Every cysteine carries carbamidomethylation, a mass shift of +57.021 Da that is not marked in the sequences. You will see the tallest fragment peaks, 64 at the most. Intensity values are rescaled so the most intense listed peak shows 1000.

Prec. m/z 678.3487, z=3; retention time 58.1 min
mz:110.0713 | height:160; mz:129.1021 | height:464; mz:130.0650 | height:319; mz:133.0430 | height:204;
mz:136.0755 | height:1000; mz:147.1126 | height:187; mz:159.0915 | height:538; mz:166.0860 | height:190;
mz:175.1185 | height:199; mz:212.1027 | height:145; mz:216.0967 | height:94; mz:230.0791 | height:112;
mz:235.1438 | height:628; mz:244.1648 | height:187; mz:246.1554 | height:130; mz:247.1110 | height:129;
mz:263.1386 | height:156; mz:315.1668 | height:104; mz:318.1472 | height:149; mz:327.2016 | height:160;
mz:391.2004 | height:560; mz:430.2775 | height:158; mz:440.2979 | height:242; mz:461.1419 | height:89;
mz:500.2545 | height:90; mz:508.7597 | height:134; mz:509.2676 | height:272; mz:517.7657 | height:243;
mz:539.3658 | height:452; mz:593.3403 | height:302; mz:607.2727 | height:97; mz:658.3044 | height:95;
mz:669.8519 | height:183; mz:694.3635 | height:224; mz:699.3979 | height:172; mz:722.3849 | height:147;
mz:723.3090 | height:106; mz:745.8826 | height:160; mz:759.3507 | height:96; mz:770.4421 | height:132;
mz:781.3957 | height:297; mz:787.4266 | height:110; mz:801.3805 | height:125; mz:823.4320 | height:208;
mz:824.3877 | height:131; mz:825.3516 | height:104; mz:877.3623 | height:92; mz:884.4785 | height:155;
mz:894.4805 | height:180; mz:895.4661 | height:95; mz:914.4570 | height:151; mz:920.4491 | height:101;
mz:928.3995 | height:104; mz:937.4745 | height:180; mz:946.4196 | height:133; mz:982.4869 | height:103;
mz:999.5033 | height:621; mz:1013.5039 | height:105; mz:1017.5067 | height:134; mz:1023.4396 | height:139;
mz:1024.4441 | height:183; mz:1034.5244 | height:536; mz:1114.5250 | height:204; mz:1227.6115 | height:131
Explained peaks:
y1 +R	175.1185
y2 +A	246.1554
y4 +AI	430.2775
y5 +Y	593.3403
y6 +E	722.3849
y7 +T	823.4320
y8 +N	937.4745
y9 +P	1034.5244
y9²⁺	517.7657
b4	440.2979
b5 +V	539.3658
b6 +C	699.3979
b7 +A	770.4421
b8 +N	884.4785
b9 +D	999.5033
b9²⁺	500.2545
y8-NH3	920.4491
y9-NH3	1017.5067
y9-H2O²⁺	508.7597
b9-NH3	982.4869
internal PN	212.1027
internal NT	216.0967
internal ND	230.0791
internal CAND	461.1419
immonium C(cam)	133.0430
immonium Y	136.0755
Likeliest peptide: RIAVVCANDPNTEYAIAR 0.99
Modifications: only the fixed ones
Theoretical neutral mass: 2032.0160 Da
Explained intensity: 45%
Backbone bonds with an ion: 13 of 17
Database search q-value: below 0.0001
Measured neutral mass: 2032.024 Da
Likely co-fragmented peptide: VM(ox)AVEPTDSPVLSGGAPGAHK [z=3] - y1 147.1126, b2 247.1110, b3 318.1472, y8 694.3635, y9 781.3957, y10 894.4805, b9 946.4196

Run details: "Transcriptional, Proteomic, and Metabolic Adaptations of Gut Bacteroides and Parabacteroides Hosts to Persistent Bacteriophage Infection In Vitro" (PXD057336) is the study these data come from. Digested with trypsin. Fragmentation by HCD; spectra measured on Orbitrap Exploris 480.